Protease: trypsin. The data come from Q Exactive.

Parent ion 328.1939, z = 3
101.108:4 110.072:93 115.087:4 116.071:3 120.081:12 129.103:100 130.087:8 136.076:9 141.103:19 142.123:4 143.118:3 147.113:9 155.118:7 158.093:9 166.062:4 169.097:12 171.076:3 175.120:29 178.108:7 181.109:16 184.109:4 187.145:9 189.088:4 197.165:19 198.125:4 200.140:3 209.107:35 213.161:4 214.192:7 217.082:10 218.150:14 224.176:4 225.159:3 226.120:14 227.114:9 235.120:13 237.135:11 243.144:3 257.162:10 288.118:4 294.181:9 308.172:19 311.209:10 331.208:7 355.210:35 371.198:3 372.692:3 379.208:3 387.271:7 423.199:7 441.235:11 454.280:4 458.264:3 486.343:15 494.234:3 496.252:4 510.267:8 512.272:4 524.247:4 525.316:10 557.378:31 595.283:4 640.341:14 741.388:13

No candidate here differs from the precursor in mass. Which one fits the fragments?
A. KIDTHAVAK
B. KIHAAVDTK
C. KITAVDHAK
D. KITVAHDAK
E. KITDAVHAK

Selected: E, KITDAVHAK. b and y ions with a match: 6 for A, 3 for B, 7 for C, 5 for D and 10 for E.

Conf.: high, 99%
Matched peaks: {"147.11": "y1", "218.15": "y2", "355.21": "y3", "178.11": "y3^2", "454.28": "y4", "525.32": "y5", "640.34": "y6", "741.39": "y7", "371.20": "y7^2", "458.26": "b4", "129.10": "y1-H2O", "130.09": "y1-NH3", "200.14": "y2-H2O", "224.18": "b2-H2O", "225.16": "b2-NH3", "441.24": "b4-NH3", "512.27": "b5-NH3", "101.11": "a1", "214.19": "a2", "288.12": "internal-TDA", "308.17": "internal-AVH", "379.21": "internal-AVHA", "423.20": "internal-DAVH", "110.07": "immonium H"}